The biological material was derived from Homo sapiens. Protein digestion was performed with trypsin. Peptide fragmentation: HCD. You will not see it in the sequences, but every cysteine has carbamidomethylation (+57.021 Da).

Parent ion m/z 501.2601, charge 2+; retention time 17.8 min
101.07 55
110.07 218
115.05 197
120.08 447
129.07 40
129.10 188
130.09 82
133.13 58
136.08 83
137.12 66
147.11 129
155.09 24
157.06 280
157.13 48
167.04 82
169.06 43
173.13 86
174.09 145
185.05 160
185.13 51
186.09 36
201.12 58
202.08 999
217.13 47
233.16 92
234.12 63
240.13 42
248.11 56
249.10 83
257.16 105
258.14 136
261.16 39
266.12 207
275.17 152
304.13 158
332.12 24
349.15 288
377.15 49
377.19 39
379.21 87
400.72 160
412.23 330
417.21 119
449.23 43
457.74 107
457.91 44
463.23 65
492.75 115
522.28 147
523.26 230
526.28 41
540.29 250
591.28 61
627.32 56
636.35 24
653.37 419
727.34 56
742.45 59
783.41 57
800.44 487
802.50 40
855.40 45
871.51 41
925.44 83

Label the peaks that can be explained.
ion	m/z
y1 +K	147.11
y2 +Q	275.17
y3 +H	412.23
y4 +Q	540.29
y5 +L	653.37
y6 +F	800.44
y6++	400.72
y7++ +N	457.74
b2 +SN	202.08
b3 +F	349.15
b6 +LQH	727.34
y1-H2O	129.10
y1-NH3	130.09
y2-H2O	257.16
y2-NH3	258.14
y4-H2O	522.28
y4-NH3	523.26
y5-NH3	636.35
y6-NH3	783.41
y7-NH3++	449.23
b2-NH3	185.05
b3-NH3	332.12
a2	174.09
parent-NH3++	492.75
int(FL-CO)	233.16
int(FL)	261.16
int(QH)	266.12
int(LQH)	379.21
int(FLQH)	526.28
imm. Q	101.07
imm. H	110.07
imm. F	120.08

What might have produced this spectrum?
SNFLQHQK
Estimated confidence: 0.99
Also possible: n/a

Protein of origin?
Zinc finger protein 623 (ZNF623, O75123), residues 472 to 479.